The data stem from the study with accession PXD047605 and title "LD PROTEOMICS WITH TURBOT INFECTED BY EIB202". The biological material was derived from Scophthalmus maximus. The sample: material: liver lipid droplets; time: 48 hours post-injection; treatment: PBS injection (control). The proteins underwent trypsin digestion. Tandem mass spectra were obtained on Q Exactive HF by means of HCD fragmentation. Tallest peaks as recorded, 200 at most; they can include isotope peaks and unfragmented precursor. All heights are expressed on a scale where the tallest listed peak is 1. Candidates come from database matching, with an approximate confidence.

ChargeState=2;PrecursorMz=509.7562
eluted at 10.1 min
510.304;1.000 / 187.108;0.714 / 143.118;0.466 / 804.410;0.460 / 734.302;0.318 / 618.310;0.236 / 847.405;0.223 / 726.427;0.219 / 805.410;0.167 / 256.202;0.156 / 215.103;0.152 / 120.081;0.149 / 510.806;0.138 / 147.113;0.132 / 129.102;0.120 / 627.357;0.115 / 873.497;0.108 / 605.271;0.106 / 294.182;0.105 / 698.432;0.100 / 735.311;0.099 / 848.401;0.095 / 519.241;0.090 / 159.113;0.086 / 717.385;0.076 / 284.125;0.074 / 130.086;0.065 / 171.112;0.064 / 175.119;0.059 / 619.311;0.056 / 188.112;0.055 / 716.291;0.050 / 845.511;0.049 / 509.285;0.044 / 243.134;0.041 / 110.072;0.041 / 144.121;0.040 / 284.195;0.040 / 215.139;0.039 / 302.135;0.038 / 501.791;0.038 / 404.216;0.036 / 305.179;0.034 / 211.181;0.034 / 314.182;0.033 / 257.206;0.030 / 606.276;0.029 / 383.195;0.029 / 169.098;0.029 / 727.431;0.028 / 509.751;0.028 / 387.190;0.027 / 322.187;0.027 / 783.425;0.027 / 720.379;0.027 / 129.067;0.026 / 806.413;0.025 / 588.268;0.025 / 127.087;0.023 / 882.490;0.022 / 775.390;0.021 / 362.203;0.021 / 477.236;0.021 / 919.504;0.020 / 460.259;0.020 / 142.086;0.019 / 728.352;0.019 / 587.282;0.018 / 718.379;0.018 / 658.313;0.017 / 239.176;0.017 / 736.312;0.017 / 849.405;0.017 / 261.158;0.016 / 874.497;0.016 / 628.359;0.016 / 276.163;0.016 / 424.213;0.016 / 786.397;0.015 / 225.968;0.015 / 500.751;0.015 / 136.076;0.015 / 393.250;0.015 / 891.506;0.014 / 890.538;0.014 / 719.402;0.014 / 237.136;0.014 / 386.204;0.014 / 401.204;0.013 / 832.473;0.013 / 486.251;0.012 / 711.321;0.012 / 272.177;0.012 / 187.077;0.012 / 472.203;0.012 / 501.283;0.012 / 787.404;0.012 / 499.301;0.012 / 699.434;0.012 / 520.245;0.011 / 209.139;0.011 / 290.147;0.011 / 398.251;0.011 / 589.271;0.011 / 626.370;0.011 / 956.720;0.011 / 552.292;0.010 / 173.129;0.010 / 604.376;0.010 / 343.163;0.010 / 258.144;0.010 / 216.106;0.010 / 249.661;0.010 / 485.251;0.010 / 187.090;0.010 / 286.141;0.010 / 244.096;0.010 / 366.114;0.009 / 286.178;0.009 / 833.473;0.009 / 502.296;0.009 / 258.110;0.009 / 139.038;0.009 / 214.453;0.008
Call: DVSVVDQEK
Confidence: 99%
Formula: C42H71N11O18
Theoretical neutral mass: 1017.4979 Da
Explained intensity: 34%
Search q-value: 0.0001
Residues whose order the peaks leave open: D1-V2, Q7-E8
Ion assignments:
129.102 → y1-18
130.086 → y1-17
147.113 → y1
187.108 → a2
188.112 → a2 13C
215.103 → b2
216.106 → b2 13C
258.144 → y2-18
284.125 → b3-18
286.178 → internal VSV
302.135 → b3
343.163 → internal VDQ
383.195 → b4-18
386.204 → y3-18
387.190 → y3-17
401.204 → b4
404.216 → y3
472.203 → internal VDQE
500.751 → precursor-18(2+)
519.241 → y4
520.245 → y4 13C
618.310 → y5
619.311 → y5 13C
717.385 → y6
786.397 → y7-18
787.404 → y7-18 13C
804.410 → y7
805.410 → y7 13C
806.413 → y7 13C2
Probable co-eluting peptide: RLQTQVFK, 2+, precursor 510.30. Ions: y2 294.182, y3 393.250, b3 398.251, b4 499.301, b5 627.357, b6 726.427, b7 873.497